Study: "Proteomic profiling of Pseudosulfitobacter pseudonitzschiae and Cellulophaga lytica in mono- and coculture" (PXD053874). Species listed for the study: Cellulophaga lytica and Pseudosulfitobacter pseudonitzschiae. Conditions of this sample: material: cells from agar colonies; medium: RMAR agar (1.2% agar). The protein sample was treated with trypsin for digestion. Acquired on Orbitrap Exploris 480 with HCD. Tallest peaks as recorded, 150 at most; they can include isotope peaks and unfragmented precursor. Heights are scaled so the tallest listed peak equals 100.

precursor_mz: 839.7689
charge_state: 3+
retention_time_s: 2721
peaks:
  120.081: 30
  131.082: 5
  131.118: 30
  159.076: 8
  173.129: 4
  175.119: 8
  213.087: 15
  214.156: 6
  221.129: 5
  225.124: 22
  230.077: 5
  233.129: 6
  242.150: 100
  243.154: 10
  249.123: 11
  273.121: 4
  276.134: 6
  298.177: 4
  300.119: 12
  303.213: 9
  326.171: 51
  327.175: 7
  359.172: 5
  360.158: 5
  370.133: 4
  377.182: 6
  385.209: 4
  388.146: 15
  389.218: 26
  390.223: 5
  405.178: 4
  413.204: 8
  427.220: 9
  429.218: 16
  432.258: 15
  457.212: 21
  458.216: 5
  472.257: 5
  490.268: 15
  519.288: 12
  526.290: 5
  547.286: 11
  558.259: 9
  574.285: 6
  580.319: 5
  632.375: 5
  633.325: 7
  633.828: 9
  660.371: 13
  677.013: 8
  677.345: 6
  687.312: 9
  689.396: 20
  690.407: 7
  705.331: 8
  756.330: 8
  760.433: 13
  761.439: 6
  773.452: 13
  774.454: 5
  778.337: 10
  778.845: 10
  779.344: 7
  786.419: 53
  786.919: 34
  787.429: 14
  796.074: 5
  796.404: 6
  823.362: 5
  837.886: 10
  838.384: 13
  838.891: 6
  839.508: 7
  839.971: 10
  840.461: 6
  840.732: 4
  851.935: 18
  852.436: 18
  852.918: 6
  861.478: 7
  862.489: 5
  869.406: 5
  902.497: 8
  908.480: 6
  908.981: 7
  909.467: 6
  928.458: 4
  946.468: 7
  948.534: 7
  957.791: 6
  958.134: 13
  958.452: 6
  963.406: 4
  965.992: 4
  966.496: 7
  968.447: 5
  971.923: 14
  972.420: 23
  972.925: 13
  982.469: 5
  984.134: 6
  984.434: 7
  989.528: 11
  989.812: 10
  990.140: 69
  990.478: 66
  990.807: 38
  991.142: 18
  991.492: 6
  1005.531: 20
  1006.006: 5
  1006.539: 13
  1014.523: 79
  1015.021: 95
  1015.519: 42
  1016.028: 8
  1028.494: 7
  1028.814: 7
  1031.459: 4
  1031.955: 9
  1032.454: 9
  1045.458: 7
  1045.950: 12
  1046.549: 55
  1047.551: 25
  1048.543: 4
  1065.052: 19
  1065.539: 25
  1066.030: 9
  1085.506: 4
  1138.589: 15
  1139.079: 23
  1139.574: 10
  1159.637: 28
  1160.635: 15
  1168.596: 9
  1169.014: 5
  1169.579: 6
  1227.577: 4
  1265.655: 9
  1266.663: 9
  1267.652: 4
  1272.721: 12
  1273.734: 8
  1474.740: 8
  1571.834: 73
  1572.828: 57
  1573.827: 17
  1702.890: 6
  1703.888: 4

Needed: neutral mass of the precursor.
The m/z less the proton mass (1.00728), all multiplied by 3, is 2516.285 Da.

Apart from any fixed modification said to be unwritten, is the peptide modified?
No modification to report.

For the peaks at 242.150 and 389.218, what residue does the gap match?
That is a gap of 147.068, so it matches phenylalanine (F) (residue mass 147.068).

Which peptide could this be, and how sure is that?
IQFTPDLMPSDILGSEILDEKR (very high)

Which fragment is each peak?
{"120.081": "imm(F)", "175.119": "y1", "213.087": "internal PD", "214.156": "a2", "221.129": "internal FT-CO", "225.124": "b2-NH3", "242.150": "b2", "243.154": "b2 iso1", "249.123": "internal FT", "276.134": "internal QF", "300.119": "internal PSD", "303.213": "y2", "326.171": "internal PDL", "327.175": "internal PDL iso1", "359.172": "internal QFT-H2O", "360.158": "internal DLM", "377.182": "internal QFT", "389.218": "b3", "390.223": "b3 iso1", "413.204": "internal PSDI", "427.220": "internal TPDL", "429.218": "internal LMPS", "432.258": "y3", "457.212": "internal PDLM", "458.216": "internal PDLM iso1", "472.257": "b4-H2O", "490.268": "b4", "526.290": "internal PSDIL", "547.286": "y4", "580.319": "y10++", "660.371": "y5", "773.452": "y6", "774.454": "y6 iso1", "786.419": "y14++", "786.919": "y14++ iso1", "851.935": "y15++", "852.436": "y15++ iso1", "902.497": "y7", "908.480": "y16++", "908.981": "y16++ iso1", "928.458": "b8-H2O", "946.468": "b8", "965.992": "y17++", "966.496": "y17++ iso1", "989.528": "y8", "1005.531": "y18-H2O++", "1006.006": "y18-NH3++", "1014.523": "y18++", "1015.021": "y18++ iso1", "1015.519": "y18++ iso2", "1016.028": "y18++ iso3", "1046.549": "y9", "1047.551": "y9 iso1", "1065.052": "y19++", "1138.589": "y20++", "1159.637": "y10", "1160.635": "y10 iso1", "1227.577": "b11-H2O", "1272.721": "y11", "1273.734": "y11 iso1", "1571.834": "y14", "1572.828": "y14 iso1", "1573.827": "y14 iso2", "1702.890": "y15", "1703.888": "y15 iso1"}

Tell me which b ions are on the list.
b2, b3, b4 and b8.

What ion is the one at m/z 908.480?
At m/z 908.480 the ion is y16++, which denotes the last 16 residues (LMPSDILGSEILDEKR), charge 2+.